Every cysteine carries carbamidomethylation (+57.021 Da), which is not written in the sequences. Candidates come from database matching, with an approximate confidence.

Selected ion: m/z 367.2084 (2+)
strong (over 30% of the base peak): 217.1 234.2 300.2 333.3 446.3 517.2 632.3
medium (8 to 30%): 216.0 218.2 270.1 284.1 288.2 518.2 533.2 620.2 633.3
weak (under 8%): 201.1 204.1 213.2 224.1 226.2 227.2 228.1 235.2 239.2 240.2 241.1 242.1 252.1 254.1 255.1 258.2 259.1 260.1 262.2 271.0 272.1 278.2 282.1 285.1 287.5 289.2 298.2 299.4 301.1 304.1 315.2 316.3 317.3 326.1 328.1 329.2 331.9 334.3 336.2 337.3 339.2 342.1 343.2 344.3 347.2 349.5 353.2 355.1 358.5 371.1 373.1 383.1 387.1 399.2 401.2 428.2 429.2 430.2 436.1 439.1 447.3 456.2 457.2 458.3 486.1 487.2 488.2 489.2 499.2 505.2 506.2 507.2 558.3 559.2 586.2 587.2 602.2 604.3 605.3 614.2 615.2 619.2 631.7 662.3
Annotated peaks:
* 234.2 = y2 +SK
* 333.3 = y3 +V
* 446.3 = y4 +L
* 517.2 = y5 +A
* 632.3 = y6 +D
* 217.1 = b2 +TD
* 288.2 = b3 +A
* 401.2 = b4 +L
* 587.2 = b6 +VS
* 216.0 = y2-H2O
* 270.1 = b3-H2O
* 383.1 = b4-H2O
* 447.3 = y4 13C
* 518.2 = y5 13C
* 633.3 = y6 13C
Best hit: TDALVSK
Certainty: 99%
Mass error: +0.7 ppm
Backbone bonds with an ion: 6 of 6
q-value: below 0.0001
Species: Bacillus subtilis
Residues whose order the peaks leave open: none

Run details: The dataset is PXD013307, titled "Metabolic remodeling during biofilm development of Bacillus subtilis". The sample under study is from Bacillus subtilis subsp. subtilis NCIB 3610 = ATCC 6051 = DSM 10. Sample conditions: strain: NCIB 3610; material: pellicle biofilm cells; time: 28 h. The protease here was trypsin. Fragmentation was carried out by HCD. Fragment tolerance: 0.5 m/z.